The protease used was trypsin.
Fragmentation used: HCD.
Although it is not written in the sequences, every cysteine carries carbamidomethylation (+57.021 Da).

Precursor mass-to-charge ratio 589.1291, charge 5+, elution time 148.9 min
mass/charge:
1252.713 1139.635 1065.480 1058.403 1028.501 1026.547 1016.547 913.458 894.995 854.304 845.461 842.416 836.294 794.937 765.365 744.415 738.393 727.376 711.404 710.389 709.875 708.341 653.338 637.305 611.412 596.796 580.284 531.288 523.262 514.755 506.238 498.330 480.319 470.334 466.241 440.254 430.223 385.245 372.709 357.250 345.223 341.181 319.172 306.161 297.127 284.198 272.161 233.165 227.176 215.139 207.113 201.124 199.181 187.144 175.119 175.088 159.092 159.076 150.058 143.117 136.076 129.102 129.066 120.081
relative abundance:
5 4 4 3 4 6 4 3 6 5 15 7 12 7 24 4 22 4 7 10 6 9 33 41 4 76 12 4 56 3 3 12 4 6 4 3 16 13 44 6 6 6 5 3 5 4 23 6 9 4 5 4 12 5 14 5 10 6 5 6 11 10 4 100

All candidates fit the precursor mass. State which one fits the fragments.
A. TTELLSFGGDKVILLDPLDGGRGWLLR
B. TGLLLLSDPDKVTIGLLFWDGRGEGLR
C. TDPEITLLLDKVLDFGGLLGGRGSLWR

Final answer: B, TGLLLLSDPDKVTIGLLFWDGRGEGLR.

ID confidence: 99%
Peaks accounted for:
120.08 imm. F
596.80 y(10)++
523.26 y(9)++
372.71 y(7)++
653.34 y(11)++
272.16 b(3)
738.39 y(13)++
430.22 y(8)++
845.46 y(15)++
175.12 y(1)
385.25 b(4)
199.18 internal-LL-CO
498.33 b(5)
710.39 y(19)+++
159.09 imm. W
227.18 internal-LL
842.42 y(8)-NH3
794.94 y(14)++
895.00 y(16)++
159.08 b(2)
345.22 y(3)
470.33 a(5)
709.88 y(12)++
357.25 a(4)
341.18 internal-PDK
187.14 internal-TI-CO
1252.71 b(12)
611.41 b(6)
531.29 y(5)
284.20 internal-GLL
201.12 internal-LS
480.32 b(5)-H2O
215.14 internal-TI
744.42 y(7)
1016.55 y(18)++
514.76 y(9)-NH3++
Probable co-eluting peptide: FSSCGGGGGSFGAGGGFGSR (3+, m/z 589.25): y(3) 319.17, y(4) 466.24, y(6) 580.28, y(7) 637.31, y(8) 708.34, y(9) 765.37, b(10) 854.30, b(12) 1058.40